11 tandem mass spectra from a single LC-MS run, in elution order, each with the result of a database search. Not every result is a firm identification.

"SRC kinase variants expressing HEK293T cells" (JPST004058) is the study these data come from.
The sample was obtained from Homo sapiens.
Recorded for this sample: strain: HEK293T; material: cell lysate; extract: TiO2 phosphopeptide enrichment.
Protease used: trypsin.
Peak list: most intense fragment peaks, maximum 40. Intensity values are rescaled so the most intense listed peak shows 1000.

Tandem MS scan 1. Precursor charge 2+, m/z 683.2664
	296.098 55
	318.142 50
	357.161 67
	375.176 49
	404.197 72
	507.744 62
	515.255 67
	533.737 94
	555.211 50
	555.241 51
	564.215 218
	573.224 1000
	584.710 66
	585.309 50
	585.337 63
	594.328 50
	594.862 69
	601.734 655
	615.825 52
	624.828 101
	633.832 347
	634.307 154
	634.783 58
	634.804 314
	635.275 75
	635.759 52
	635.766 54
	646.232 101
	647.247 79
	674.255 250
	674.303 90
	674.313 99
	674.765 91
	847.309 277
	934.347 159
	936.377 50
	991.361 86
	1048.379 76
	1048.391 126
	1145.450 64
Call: YGPGGSGGSGGY(ph)GGR
Reliability: near certain
Other contenders: n/a
Modifications: phosphorylation on Y12; Calculated monoisotopic mass: 1364.5147 Da; Error: +2.6 ppm; Explained intensity: 56%; Peptide ends: one end was not made by the enzyme
Ions assigned:
* 318.142 = b3
* 357.161 = b4-H2O
* 564.215 = y13-H2O²⁺
* 573.224 = y13²⁺
* 601.734 = y14²⁺
* 646.232 = y6
* 674.255 = precursor-H2O²⁺
* 674.765 = precursor-NH3²⁺
* 847.309 = y9
* 934.347 = y10
* 991.361 = y11
* 1048.379 = y12
* 1145.450 = y13

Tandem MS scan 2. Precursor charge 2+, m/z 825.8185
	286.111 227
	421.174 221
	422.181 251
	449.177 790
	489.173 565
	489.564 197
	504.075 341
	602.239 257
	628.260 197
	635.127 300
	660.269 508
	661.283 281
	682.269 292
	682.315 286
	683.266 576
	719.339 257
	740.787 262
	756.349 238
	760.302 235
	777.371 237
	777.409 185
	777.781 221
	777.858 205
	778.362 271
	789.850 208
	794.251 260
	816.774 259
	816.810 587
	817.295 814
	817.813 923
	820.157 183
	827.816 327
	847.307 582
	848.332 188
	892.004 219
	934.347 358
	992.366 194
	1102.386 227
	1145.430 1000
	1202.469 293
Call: GGGNYGPGGSGGSGGY(ph)GGR
Reliability: toss-up
Other contenders: GGGNYGPGGSGGS(ph)GGYGGR [long shot]
Ions assigned for the leading candidate:
* 286.111 = b4
* 449.177 = b5
* 489.173 = b6-NH3
* 660.269 = b8
* 683.266 = y15²⁺
* 816.810 = precursor-H2O²⁺
* 817.295 = precursor-NH3²⁺
* 847.307 = y9
* 934.347 = y10
* 1145.430 = y13
* 1202.469 = y14

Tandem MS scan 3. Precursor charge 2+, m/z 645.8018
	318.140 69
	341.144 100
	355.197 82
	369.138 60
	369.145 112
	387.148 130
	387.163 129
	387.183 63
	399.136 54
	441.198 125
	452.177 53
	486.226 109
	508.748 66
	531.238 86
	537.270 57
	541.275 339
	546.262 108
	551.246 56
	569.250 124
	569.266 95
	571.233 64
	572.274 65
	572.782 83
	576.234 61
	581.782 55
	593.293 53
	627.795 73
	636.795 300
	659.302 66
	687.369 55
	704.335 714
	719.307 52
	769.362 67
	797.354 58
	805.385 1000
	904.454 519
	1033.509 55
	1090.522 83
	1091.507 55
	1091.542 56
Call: Q(deam)AGEVTYADAHK
Reliability: very likely
Other contenders: n/a
Modifications: deamidation on Q1; Calculated monoisotopic mass: 1289.5888 Da; Error: +0.2 ppm; Explained intensity: 64%
Ions assigned:
* 369.138 = b4-H2O
* 387.148 = b4
* 486.226 = b5
* 508.748 = y9-NH3²⁺
* 541.275 = y5
* 569.250 = b6-H2O
* 572.274 = y11-H2O²⁺
* 636.795 = precursor-H2O²⁺
* 704.335 = y6
* 805.385 = y7
* 904.454 = y8
* 1033.509 = y9
* 1090.522 = y10

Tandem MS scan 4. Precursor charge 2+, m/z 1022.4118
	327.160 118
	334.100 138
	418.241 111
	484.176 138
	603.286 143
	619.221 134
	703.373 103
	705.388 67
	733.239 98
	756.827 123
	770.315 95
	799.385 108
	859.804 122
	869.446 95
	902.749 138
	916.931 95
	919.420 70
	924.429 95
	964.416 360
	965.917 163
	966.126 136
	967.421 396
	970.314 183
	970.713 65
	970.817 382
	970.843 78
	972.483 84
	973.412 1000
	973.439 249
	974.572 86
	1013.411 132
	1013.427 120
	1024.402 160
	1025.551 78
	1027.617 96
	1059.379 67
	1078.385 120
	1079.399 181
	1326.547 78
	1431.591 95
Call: T(ph)SSKESS(ph)PIPS(ph)PTSDRK
Reliability: long shot
Other contenders: TS(ph)SKESS(ph)PIPS(ph)PTSDRK [long shot]; TSS(ph)KESS(ph)PIPS(ph)PTSDRK [long shot]; TS(ph)SKES(ph)SPIPS(ph)PTSDRK [long shot]
Ions assigned for the leading candidate:
* 418.241 = y3
* 484.176 = b4
* 703.373 = y6
* 869.446 = y8-H3PO4
* 967.421 = y8
* 973.412 = precursor-H3PO4²⁺
* 1059.379 = b9-H2O
* 1326.547 = y11-H2O
* 1431.591 = y12

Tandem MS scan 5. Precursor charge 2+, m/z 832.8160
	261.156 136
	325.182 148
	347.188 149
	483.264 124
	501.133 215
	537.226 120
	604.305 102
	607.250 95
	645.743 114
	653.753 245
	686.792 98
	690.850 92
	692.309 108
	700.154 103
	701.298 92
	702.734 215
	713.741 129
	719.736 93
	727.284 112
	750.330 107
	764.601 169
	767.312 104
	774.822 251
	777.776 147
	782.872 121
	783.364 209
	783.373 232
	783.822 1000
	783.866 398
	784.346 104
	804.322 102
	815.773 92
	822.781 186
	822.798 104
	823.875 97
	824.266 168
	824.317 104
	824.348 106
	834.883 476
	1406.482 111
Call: LFGS(ph)DDEEESEEAK
Reliability: likely
Other contenders: n/a
Ions assigned:
* 261.156 = b2
* 347.188 = y3
* 653.753 = y12-H3PO4²⁺
* 692.309 = y6
* 702.734 = y12²⁺
* 727.284 = y13-H3PO4²⁺
* 783.822 = precursor-H3PO4²⁺
* 804.322 = y7-NH3
* 824.317 = precursor-NH3²⁺

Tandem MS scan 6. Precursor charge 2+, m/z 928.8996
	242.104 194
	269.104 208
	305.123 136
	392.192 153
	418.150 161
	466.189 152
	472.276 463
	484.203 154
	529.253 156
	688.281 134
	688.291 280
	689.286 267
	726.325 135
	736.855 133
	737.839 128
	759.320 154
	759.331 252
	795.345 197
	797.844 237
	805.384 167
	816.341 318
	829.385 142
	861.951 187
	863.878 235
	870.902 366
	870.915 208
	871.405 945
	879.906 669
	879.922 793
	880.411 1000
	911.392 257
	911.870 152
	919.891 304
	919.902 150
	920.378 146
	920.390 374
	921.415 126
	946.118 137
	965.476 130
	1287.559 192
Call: MHGGTGFAGIDSSS(ph)PEVK
Reliability: toss-up
Other contenders: MHGGTGFAGIDS(ph)SSPEVK [long shot]; MHGGTGFAGIDSS(ph)SPEVK [long shot]
Ions assigned for the leading candidate:
* 269.104 = b2
* 466.189 = b5-H2O
* 472.276 = y4
* 484.203 = b5
* 688.291 = b7
* 737.839 = y14²⁺
* 759.320 = b8
* 816.341 = b9
* 879.906 = precursor-H3PO4²⁺
* 880.411 = precursor-H3PO4²⁺ iso1
* 919.891 = precursor-H2O²⁺
* 920.390 = precursor-NH3²⁺
* 1287.559 = b14-H3PO4

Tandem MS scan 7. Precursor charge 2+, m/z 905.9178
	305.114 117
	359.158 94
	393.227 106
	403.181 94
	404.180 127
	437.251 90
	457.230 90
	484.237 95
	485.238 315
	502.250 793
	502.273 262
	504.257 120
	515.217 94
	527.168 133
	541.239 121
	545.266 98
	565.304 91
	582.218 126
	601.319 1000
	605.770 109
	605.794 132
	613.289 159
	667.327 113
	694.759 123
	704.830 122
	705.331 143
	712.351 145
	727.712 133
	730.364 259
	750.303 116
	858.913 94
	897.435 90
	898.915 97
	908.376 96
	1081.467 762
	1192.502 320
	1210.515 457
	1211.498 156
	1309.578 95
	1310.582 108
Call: VSDTVVEPY(ph)NATLSVH
Reliability: very likely
Other contenders: n/a
Modifications: phosphorylation on Y9; Calculated monoisotopic mass: 1809.8186 Da; Error: +1.3 ppm; Explained intensity: 60%; Peptide ends: one end was not made by the enzyme
Ions assigned:
* 403.181 = b4
* 437.251 = y4-H2O
* 484.237 = b5-H2O
* 502.250 = b5
* 541.239 = y9²⁺
* 601.319 = b6
* 605.770 = y10²⁺
* 704.830 = y12²⁺
* 705.331 = y12²⁺ iso1
* 712.351 = b7-H2O
* 730.364 = b7
* 1081.467 = y9
* 1192.502 = y10-H2O
* 1210.515 = y10
* 1309.578 = y11
* 1310.582 = y11 iso1

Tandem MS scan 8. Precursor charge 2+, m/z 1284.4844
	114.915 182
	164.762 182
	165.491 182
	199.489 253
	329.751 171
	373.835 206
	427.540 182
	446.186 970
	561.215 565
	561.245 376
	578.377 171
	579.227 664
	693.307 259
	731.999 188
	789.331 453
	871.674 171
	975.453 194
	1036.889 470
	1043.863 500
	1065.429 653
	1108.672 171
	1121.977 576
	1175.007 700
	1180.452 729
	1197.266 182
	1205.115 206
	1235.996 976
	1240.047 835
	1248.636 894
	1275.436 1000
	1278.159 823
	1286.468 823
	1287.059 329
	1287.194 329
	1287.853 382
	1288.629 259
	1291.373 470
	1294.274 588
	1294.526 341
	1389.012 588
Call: SKDDDDIDLFGS(ph)DDEEESEEAK
Reliability: long shot
Other contenders: S(ph)KDDDDIDLFGSDDEEESEEAK [long shot]
Ions assigned for the leading candidate:
* 446.186 = b4
* 561.215 = b5
* 789.331 = b7
* 1065.429 = y9
* 1180.452 = y10

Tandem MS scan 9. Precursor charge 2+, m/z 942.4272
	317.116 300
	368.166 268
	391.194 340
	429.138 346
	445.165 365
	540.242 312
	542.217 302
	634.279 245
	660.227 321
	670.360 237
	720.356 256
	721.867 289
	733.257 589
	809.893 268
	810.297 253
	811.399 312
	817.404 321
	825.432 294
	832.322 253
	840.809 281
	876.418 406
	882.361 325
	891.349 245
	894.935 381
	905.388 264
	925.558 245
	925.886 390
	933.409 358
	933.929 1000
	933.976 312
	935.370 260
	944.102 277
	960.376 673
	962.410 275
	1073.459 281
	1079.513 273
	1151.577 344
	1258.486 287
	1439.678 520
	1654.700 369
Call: SDNQPGVLIQVY(ph)EGER
Reliability: likely
Other contenders: n/a
Ions assigned:
* 445.165 = b4
* 542.217 = b5
* 720.356 = y12²⁺
* 733.257 = y5
* 811.399 = b8
* 832.322 = y6
* 933.409 = precursor-H2O²⁺
* 933.929 = precursor-NH3²⁺
* 960.376 = y7
* 1073.459 = y8
* 1151.577 = b11
* 1439.678 = y12

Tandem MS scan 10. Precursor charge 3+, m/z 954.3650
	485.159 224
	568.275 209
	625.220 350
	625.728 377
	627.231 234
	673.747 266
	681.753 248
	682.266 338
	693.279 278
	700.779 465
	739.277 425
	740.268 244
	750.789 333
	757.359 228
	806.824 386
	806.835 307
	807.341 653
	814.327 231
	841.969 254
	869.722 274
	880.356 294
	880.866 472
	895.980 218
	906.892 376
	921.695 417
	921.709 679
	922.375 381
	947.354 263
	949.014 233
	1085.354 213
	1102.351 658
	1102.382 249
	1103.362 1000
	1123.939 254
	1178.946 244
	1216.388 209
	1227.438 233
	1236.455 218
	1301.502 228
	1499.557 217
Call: PATPAEDDEDDDIDLFGS(ph)DNEEEDK
Reliability: toss-up
Other contenders: n/a
Ions assigned:
* 681.753 = y11²⁺
* 921.695 = precursor-H3PO4³⁺
* 947.354 = y8-H3PO4
* 1102.351 = y9
* 1499.557 = b14

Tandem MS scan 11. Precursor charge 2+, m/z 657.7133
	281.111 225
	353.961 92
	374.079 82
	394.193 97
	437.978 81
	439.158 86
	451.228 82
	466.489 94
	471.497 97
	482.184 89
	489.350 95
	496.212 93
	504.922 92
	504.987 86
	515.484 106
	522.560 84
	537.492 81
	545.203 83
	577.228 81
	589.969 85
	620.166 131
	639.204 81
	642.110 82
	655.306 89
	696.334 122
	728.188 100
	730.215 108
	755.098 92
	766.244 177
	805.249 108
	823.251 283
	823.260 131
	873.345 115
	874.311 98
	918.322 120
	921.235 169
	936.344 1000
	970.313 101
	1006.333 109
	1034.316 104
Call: S(ph)DDDM(ox)GFGLFD
Reliability: likely
Other contenders: n/a
Ions assigned:
* 281.111 = y2
* 394.193 = y3
* 642.110 = b5-H2O
* 655.306 = y6
* 766.244 = b7-H3PO4
* 823.260 = b8-H3PO4
* 921.235 = b8
* 936.344 = b9-H3PO4
* 970.313 = b9-CH4SO
* 1034.316 = b9